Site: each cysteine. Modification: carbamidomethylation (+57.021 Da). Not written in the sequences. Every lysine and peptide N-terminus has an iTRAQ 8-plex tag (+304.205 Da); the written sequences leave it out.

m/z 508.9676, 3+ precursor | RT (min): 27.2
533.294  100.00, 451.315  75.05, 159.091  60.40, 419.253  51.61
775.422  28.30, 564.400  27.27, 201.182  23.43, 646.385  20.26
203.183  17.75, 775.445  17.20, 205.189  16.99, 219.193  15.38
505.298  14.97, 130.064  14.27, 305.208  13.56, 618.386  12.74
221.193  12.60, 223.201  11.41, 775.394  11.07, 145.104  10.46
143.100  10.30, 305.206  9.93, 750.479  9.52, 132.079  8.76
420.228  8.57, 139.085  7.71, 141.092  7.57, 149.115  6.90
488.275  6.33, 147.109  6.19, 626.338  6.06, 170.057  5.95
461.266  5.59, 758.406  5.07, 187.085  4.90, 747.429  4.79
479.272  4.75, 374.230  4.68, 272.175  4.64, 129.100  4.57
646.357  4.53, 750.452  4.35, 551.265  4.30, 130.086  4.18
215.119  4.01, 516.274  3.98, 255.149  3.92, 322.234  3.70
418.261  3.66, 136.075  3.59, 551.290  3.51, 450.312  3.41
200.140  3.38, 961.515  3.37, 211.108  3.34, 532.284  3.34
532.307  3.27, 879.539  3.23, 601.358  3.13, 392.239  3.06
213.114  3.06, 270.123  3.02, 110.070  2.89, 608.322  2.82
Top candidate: NNIEWLK - confident
Calculated mass: 1523.8921 Da
Error: -7.3 ppm
Explained intensity: 54%
Taxon: Felis catus
Order not fixed by the main ion series: none
Fragment annotation: 451.315 is y1, 564.400 is y2, 750.479 is y3, 879.539 is y4, 419.253 is b1, 533.294 is b2, 646.385 is b3, 775.422 is b4, 961.515 is b5, 516.274 is b2-NH3, 758.406 is b4-NH3, 505.298 is a2, 618.386 is a3, 747.429 is a4, 159.091 is imm(W)

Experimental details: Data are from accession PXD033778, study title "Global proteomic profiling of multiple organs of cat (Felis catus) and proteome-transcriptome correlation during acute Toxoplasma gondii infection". The biological material was derived from Felis catus. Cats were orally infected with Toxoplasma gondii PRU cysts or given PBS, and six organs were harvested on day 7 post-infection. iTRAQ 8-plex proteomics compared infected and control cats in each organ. The sample: time: 7 days post-infection. Digested with trypsin. Measured on TripleTOF 5600.